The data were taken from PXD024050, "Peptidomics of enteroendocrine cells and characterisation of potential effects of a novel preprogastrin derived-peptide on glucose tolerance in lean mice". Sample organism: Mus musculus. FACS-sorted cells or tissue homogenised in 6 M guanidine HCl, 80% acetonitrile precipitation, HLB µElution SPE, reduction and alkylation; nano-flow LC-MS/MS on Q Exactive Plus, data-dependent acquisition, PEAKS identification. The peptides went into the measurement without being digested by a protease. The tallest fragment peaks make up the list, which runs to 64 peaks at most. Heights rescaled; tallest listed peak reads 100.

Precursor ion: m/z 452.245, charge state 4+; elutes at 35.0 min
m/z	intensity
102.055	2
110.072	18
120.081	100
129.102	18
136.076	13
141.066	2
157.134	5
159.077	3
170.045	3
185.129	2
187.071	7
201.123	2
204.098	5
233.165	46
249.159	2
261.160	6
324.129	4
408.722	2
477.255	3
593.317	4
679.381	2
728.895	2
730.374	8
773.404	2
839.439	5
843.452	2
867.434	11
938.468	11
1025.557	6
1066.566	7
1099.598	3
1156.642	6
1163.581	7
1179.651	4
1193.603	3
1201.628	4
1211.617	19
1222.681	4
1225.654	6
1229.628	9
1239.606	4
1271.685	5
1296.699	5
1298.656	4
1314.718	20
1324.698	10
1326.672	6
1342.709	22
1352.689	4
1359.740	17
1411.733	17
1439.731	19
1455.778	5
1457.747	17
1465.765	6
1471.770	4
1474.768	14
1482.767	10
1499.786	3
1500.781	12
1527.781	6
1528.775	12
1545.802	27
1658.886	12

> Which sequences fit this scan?
FIADHIRHHAKYLNA
ID confidence: near certain, 99%

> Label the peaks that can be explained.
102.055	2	n/a
110.072	18	H immonium
120.081	100	F immonium
129.102	18	n/a
136.076	13	Y immonium
141.066	2	n/a
157.134	5	int IA-28
159.077	3	n/a
170.045	3	n/a
185.129	2	int IA
187.071	7	y2-17
201.123	2	n/a
204.098	5	y2
233.165	46	a2
249.159	2	n/a
261.160	6	b2
324.129	4	int ADH
408.722	2	y7^2
477.255	3	y8^2
593.317	4	n/a
679.381	2	y6
728.895	2	n/a
730.374	8	n/a
773.404	2	y13^2
839.439	5	n/a
843.452	2	n/a
867.434	11	n/a
938.468	11	n/a
1025.557	6	n/a
1066.566	7	n/a
1099.598	3	n/a
1156.642	6	n/a
1163.581	7	n/a
1179.651	4	n/a
1193.603	3	n/a
1201.628	4	n/a
1211.617	19	n/a
1222.681	4	y10
1225.654	6	n/a
1229.628	9	n/a
1239.606	4	n/a
1271.685	5	n/a
1296.699	5	n/a
1298.656	4	n/a
1314.718	20	n/a
1324.698	10	n/a
1326.672	6	n/a
1342.709	22	y11-17
1352.689	4	n/a
1359.740	17	y11
1411.733	17	n/a
1439.731	19	n/a
1455.778	5	n/a
1457.747	17	y12-17
1465.765	6	n/a
1471.770	4	b12-18
1474.768	14	y12
1482.767	10	n/a
1499.786	3	n/a
1500.781	12	n/a
1527.781	6	y13-18
1528.775	12	y13-17
1545.802	27	y13
1658.886	12	y14

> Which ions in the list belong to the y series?
y2, y6, y7, y8, y10, y11, y12, y13 and y14.

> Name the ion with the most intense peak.
m/z 120.081 corresponds to F immonium, i.e. the immonium ion of phenylalanine.

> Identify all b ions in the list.
b2.